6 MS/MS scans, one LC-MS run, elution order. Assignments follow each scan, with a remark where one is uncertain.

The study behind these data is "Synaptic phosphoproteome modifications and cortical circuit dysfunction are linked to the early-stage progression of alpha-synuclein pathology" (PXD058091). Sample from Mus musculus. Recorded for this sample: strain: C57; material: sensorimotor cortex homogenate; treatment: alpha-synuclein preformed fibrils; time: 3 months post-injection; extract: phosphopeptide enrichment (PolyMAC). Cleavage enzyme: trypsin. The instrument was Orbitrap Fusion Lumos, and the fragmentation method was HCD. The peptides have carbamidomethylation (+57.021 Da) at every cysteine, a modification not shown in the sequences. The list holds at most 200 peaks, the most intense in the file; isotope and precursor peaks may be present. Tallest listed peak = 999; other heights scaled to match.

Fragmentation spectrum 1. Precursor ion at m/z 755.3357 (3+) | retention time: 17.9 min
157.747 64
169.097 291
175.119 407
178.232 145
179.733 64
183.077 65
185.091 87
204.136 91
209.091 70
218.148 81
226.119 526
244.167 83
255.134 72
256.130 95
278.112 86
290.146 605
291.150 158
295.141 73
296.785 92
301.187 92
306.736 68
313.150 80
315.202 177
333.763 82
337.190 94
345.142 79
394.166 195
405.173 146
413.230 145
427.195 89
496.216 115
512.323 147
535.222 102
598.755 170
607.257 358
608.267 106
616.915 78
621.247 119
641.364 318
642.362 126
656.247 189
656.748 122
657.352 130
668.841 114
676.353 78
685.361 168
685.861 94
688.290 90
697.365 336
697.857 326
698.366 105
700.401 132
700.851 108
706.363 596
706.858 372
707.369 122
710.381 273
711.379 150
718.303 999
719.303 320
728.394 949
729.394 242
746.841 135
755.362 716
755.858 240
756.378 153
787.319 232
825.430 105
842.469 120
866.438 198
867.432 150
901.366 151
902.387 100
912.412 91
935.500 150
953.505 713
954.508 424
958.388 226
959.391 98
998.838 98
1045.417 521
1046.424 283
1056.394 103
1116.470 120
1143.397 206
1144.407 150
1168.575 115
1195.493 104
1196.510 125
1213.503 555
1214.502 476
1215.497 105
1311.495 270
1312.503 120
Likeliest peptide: KLAAGAESPQPASGNS[+79.9663]PSEDDR
Match confidence: 0.99
Annotated peaks: 718.303 y6 | 728.394 b8 | 953.505 b10 | 290.146 y2 | 1213.503 y12-H3PO4 | 226.119 int(PQ) | 1045.417 y10-H3PO4 | 1214.502 y12-H3PO4 iso1 | 954.508 b10 iso1 | 175.119 y1 | 607.257 y12-H3PO4²⁺ | 719.303 y6 iso1 | 641.364 b7 | 169.097 int(PA) | 1046.424 y10-H3PO4 iso1 | 710.381 b8-H2O | 1311.495 y12 | 729.394 b8 iso1 | 787.319 y7-H3PO4 | 958.388 y9-H3PO4 | 1143.397 y10 | 394.166 y7-H3PO4²⁺ | 656.247 y12²⁺ | 291.150 y2 iso1 | 901.366 y8-H3PO4 | 935.500 b10-H2O | 1144.407 y10 iso1 | 711.379 b8-H2O iso1 | 512.323 b6 | 405.173 y3 | 413.230 b9²⁺ | 700.401 a8 | 642.362 b7 iso1 | 656.748 y12²⁺ iso1 | 1312.503 y12 iso1 | 1116.470 y11-H3PO4 | 621.247 y5 | 1215.497 y12-H3PO4 iso2 | 959.391 y9-H3PO4 iso1 | 256.130 int(PAS) | 427.195 int(PASGN) | 185.091 int(SP) | 313.150 int(SPQ) | 345.142 int(GAES) | 295.141 int(SPQ-H2O)

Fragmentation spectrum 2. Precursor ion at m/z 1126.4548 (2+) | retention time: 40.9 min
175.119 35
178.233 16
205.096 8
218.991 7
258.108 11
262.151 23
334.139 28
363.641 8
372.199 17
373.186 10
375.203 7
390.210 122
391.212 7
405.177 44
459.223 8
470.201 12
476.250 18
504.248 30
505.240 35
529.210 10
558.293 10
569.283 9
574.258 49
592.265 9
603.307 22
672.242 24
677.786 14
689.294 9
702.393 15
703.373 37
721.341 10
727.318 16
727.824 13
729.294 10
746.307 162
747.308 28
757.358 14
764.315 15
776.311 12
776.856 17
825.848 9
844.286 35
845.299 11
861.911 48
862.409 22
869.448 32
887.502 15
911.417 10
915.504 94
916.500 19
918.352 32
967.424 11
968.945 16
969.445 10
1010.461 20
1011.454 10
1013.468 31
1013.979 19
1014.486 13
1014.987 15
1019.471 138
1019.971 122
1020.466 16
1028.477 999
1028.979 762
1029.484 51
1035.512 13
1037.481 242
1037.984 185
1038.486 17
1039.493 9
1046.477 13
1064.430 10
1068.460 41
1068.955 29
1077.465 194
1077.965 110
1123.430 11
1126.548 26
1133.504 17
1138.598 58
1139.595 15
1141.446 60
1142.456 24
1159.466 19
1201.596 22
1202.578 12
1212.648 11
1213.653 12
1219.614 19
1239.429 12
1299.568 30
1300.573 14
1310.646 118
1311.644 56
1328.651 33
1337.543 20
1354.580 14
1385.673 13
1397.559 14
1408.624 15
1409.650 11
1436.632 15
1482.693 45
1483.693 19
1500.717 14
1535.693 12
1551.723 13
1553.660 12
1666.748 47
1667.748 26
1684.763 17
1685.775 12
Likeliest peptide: FGEAVVVGRPGS[+79.9663]GDGDS[+79.9663]DQSR
Match confidence: 0.98
Annotated peaks: 1077.465 parent-H3PO4²⁺ | 746.307 y7-H3PO4 | 390.210 y3 | 1310.646 b14-H3PO4 | 1077.965 parent-H3PO4²⁺ iso1 | 915.504 b9 | 1138.598 b12-H3PO4 | 1311.644 b14-H3PO4 iso1 | 574.258 y5-H3PO4 | 1482.693 b16-H3PO4 | 405.177 b4 | 844.286 y7 | 505.240 y4 | 175.119 y1 | 918.352 y9-H3PO4 | 504.248 b5 | 334.139 b3 | 747.308 y7-H3PO4 iso1 | 672.242 y5 | 262.151 y2 | 603.307 b6 | 1483.693 b16-H3PO4 iso1 | 916.500 b9 iso1 | 476.250 a5 | 372.199 y3-H2O | 1139.595 b12-H3PO4 iso1 | 1408.624 b14 | 702.393 b7 | 776.311 y15-H3PO4²⁺ | 1239.429 y12-H3PO4 | 258.108 int(GEA) | 373.186 y3-NH3 | 825.848 y16-H3PO4²⁺ | 689.294 y6-H3PO4 | 205.096 b2 | 391.212 y3 iso1

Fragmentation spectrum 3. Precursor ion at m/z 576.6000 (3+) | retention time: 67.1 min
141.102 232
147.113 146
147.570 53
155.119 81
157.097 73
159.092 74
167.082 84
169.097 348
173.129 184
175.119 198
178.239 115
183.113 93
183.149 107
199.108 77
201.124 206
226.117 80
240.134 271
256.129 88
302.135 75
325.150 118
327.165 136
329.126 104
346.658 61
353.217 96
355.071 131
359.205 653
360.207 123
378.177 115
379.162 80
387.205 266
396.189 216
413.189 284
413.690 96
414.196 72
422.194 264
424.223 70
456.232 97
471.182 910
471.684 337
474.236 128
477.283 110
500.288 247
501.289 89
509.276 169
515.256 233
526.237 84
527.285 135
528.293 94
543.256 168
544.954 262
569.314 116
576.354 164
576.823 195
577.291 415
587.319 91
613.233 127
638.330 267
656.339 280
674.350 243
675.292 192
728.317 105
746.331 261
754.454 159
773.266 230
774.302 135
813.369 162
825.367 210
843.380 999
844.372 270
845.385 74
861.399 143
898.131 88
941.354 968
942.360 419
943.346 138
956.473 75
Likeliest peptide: LSSPAAFLPACSS[+79.9663]PSR
Match confidence: 0.90
Could also be: LSSPAAFLPACS[+79.9663]SPSR, 0.10
Annotated peaks (best match): 843.380 y8-H3PO4 | 941.354 y8 | 471.182 y8²⁺ | 359.205 y3 | 942.360 y8 iso1 | 169.097 int(PA) | 471.684 y8²⁺ iso1 | 656.339 b7-H2O | 240.134 int(PAA) | 387.205 int(PAAF) | 422.194 y8-H3PO4²⁺ | 746.331 y7-H3PO4 | 500.288 int(PAAFL) | 674.350 b7 | 515.256 y5-H3PO4 | 141.102 int(PA-CO) | 773.266 y6 | 201.124 b2 | 175.119 y1 | 675.292 y6-H3PO4 | 173.129 a2 | 509.276 b6-H2O | 327.165 int(SPAA) | 527.285 b6 | 613.233 y5 | 360.207 y3 iso1 | 329.126 int(PAC) | 528.293 b6 iso1 | 183.113 b2-H2O | 501.289 int(PAAFL) iso1 | 256.129 int(SPA) | 956.473 y9-H3PO4

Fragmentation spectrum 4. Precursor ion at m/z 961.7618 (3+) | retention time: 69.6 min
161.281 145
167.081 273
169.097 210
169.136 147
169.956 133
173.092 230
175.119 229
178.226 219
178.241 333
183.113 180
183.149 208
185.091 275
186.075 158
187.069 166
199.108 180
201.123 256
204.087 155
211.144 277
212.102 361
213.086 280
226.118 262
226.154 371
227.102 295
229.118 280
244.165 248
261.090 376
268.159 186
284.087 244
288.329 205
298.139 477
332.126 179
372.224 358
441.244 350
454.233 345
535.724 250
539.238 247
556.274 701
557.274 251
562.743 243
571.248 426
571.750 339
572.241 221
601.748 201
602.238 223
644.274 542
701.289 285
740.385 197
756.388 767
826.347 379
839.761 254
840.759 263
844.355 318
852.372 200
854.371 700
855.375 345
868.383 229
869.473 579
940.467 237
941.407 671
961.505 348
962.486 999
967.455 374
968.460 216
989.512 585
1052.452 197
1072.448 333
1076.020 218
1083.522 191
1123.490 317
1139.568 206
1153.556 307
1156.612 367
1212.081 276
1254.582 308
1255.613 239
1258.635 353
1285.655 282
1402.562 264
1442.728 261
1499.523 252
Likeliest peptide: EAPKEECPEAMEVETSVISIDS[+79.9663]PQK
Match confidence: 0.99
Annotated peaks: 756.388 y7-H3PO4 | 556.274 y5-H3PO4 | 854.371 y7 | 941.407 b8 | 869.473 y8-H3PO4 | 644.274 int(PKEEC) | 298.139 b3 | 571.248 b10²⁺ | 826.347 b7-H2O | 967.455 y8 | 372.224 y3 | 441.244 y4-H3PO4 | 855.375 y7 iso1 | 571.750 b10²⁺ iso1 | 844.355 b7 | 1153.556 y10 | 701.289 b12²⁺ | 1285.655 y12-H3PO4 | 557.274 y5-H3PO4 iso1 | 535.724 b9²⁺ | 173.092 a2 | 968.460 y8 iso1 | 332.126 int(EAM)

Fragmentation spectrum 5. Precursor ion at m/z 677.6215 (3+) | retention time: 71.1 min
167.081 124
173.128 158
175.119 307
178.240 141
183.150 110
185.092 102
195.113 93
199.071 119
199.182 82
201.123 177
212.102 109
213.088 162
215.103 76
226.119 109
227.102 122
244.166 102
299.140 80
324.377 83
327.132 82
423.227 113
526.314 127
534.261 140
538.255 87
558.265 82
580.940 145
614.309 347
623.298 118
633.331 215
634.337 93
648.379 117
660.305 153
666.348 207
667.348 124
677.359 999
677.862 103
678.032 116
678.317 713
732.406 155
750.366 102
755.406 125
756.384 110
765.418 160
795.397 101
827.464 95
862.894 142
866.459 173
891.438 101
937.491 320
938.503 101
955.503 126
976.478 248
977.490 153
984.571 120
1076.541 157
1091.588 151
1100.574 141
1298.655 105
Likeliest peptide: S[+79.9663]SSSCNDLYATVKDFEK
Match confidence: 0.25
Could also be: SS[+79.9663]SSCNDLYATVKDFEK, 0.25; SSS[+79.9663]SCNDLYATVKDFEK, 0.20; SSSS[+79.9663]CNDLYATVKDFEK, 0.15
Annotated peaks (best match): 937.491 y8 | 666.348 y5 | 866.459 y7 | 765.418 y6 | 1100.574 y9 | 667.348 y5 iso1 | 423.227 y3 | 538.255 y4

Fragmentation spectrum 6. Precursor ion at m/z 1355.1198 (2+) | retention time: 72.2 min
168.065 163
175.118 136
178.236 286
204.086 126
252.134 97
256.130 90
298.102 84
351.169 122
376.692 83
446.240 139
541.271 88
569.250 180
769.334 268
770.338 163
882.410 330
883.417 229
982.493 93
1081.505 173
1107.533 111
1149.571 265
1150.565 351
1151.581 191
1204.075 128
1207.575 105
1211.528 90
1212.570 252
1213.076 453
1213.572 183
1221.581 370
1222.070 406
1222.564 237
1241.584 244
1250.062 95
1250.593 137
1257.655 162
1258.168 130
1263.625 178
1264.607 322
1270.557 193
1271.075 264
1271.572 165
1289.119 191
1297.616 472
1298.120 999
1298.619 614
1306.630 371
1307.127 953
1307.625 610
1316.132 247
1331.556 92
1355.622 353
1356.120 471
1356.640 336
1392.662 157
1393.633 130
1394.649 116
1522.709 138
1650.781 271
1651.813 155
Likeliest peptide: LGPPS[+79.9663]SPSAADKEENPAVLAESCFR
Match confidence: 0.30
Could also be: LGPPSSPS[+79.9663]AADKEENPAVLAESCFR, 0.30; LGPPSS[+79.9663]PSAADKEENPAVLAESCFR, 0.25
Annotated peaks (best match): 1150.565 y10 iso1 | 882.410 y7 | 769.334 y6 | 1149.571 y10 | 883.417 y7 iso1 | 569.250 y4 | 1263.625 y11 | 770.338 y6 iso1 | 1392.662 y12 | 175.118 y1